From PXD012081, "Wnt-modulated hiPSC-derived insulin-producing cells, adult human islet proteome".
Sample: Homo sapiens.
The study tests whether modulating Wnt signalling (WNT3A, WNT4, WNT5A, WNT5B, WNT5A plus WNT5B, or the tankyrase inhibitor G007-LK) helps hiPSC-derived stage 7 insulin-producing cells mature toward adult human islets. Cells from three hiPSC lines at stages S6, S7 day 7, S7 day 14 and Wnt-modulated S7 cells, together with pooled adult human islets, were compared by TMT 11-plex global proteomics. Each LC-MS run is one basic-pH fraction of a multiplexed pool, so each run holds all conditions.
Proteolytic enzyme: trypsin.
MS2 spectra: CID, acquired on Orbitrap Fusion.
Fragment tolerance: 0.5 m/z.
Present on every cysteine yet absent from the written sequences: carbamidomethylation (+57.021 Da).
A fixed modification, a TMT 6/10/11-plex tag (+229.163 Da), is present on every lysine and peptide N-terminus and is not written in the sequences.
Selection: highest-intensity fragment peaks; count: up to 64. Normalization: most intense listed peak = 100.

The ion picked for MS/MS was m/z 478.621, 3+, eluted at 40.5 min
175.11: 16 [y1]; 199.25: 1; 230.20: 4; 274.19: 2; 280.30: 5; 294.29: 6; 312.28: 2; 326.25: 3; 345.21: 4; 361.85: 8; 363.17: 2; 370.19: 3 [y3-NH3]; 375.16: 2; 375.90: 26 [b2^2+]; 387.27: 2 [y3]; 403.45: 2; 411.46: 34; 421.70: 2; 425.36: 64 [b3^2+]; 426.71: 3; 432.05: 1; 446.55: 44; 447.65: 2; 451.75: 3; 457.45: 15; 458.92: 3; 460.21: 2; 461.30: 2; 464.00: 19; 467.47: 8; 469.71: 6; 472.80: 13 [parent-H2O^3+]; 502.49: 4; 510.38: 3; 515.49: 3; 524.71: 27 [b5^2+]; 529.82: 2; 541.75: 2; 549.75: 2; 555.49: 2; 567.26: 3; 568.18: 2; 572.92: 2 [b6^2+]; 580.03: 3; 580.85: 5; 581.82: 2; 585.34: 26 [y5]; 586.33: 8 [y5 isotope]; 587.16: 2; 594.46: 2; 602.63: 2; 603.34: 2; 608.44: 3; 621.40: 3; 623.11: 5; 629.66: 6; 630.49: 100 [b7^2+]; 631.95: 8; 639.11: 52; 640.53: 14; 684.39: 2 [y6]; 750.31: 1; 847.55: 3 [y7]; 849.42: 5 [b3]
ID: KYVPTPDR [95%]
Theoretical neutral mass: 1432.8444 Da
Bond coverage: 6 of 7
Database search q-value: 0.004
Protein's organism: Homo sapiens
Neutral mass: 1432.841 Da
Order taken from the database: P4-T5